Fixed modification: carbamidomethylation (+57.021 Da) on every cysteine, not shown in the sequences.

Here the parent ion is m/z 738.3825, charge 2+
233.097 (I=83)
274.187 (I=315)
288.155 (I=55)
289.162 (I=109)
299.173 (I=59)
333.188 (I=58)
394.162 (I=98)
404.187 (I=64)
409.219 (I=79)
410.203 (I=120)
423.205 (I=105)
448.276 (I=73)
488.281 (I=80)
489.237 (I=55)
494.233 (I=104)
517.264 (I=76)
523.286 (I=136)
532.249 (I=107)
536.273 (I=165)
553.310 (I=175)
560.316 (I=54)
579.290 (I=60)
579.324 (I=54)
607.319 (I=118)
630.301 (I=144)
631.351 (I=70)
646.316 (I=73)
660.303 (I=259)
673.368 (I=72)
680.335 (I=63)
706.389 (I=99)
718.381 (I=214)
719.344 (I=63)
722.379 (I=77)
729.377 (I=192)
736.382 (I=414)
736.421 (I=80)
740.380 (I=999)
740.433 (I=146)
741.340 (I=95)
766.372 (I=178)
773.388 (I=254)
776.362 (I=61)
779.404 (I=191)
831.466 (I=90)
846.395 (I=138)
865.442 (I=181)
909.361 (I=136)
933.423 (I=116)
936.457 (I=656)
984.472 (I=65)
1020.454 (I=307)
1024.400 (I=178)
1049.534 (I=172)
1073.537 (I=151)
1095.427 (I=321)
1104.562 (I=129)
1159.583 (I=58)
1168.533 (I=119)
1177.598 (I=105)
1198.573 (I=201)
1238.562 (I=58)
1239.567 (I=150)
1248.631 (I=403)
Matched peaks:
y2	289.162
y3	404.187
y4	532.249
y5	660.303
y6	773.388
y7	936.457
y8	1049.534
y9	1177.598
y10	1248.631
b3	299.173
y9-H2O	1159.583
b4-H2O	409.219
b4-NH3	410.203
b5-NH3	523.286
parent-H2O++	729.377
Rank 1: QVAQLYLQQDNR 99%
Modifications: none; Formula: C63H102N20O21; Calculated mass: 1474.7528 Da; Mass error: -1.6 ppm; Backbone bonds with an ion: 9 of 11; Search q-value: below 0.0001; Order not fixed by the main ion series: Q1-V2, N11-R12

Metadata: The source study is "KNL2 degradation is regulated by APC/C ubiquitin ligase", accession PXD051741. The analysed material came from Arabidopsis thaliana. Sample conditions: extract: IgG bead affinity purification, in-gel tryptic digest. Protease: trypsin. Mass spectrometer used: maXis.